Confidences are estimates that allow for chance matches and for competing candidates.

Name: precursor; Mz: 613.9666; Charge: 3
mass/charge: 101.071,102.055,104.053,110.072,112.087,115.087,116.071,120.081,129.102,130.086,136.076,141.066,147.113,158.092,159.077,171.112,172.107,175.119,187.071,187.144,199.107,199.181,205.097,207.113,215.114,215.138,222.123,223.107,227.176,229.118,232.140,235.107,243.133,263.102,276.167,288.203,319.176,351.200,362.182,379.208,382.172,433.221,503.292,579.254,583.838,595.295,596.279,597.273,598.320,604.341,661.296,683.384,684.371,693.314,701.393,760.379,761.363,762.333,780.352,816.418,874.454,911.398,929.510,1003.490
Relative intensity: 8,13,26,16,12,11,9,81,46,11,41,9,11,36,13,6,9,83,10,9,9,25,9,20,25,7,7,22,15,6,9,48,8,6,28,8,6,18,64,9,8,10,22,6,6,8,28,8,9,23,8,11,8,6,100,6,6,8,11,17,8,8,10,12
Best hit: SYKGEQSMLDPTSQLR [very strong]
Modifications: none
Elemental formula: C77H126N22O28S
Calculated mass: 1838.8833 Da
Share of listed intensity explained: 46%
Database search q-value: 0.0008
Source protein: Ubiquitin carboxyl-terminal hydrolase (NCU01919, Q7SH87)
Position in protein: 139-154
Protein's organism: Neurospora crassa
What each peak is:
imm. Q	101.071
imm. E	102.055
imm. M	104.053
imm. R-NH3	112.087
imm. Y	136.076
y1-NH3	158.092
internal GE-CO	159.077
internal PT-CO	171.112
y1	175.119
internal GE	187.071
internal PT	199.107
a2	223.107
internal LD	229.118
y2	288.203
y6^2+	351.200
y4	503.292
y5	604.341
y6-H2O	683.384
y6-NH3	684.371
b6	693.314
y6	701.393
b7	780.352
y7	816.418
b8	911.398
y8	929.510

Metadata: Species sampled: Neurospora crassa. Enzymatic digestion was performed using trypsin. The measurements were made on Q Exactive.